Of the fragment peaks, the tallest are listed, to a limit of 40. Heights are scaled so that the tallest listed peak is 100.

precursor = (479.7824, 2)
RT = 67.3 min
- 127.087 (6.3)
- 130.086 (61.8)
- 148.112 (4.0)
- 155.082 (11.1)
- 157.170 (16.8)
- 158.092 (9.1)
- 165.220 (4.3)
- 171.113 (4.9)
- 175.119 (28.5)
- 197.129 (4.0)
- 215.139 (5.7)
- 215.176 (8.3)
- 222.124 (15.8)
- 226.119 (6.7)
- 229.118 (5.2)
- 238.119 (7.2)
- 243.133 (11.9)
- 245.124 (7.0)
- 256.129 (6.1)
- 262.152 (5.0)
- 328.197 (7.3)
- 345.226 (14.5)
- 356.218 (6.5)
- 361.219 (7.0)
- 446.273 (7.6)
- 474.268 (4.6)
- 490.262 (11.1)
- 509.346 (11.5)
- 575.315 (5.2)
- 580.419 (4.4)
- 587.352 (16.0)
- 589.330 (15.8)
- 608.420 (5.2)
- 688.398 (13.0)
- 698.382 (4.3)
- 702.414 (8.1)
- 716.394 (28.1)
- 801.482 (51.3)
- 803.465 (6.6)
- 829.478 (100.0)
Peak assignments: y_1 +R = 175.119; y_3 +GL = 345.226; y_4 +E = 474.268; y_5 +I = 587.352; y_6 +E = 716.394; y_7 +I = 829.478; b_1 +[Dimethyl]-T = 130.086; y_1-NH3 = 158.092; y_3-NH3 = 328.197; y_6-H2O = 698.382; a_2 = 215.176; int. GL = 171.113; int. IE-CO = 215.139; int. IE = 243.133; int. IEI = 356.218
Suggested sequence: [Dimethyl]-TIEIEGLR 0.90
Modifications: dimethylation on the N-terminus
Precursor mass error: +0.8 ppm
Matched intensity: 56%
Protein match: Alpha-internexin (Ina, P46660)
Residues: 323-330
Species: Mus musculus
Measured neutral mass: 957.550 Da

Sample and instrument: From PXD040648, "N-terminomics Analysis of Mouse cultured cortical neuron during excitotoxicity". Organism of origin: Mus musculus. Sample conditions: strain: C57BL/6; material: primary cortical neurons (embryonic, 7 days in vitro); medium: neurobasal medium with B27; extract: N-terminal peptide enrichment (TAILS); fraction: fraction 2. Protease used: trypsin. The peptide ions were fragmented by HCD; the mass spectrometer was LTQ Orbitrap.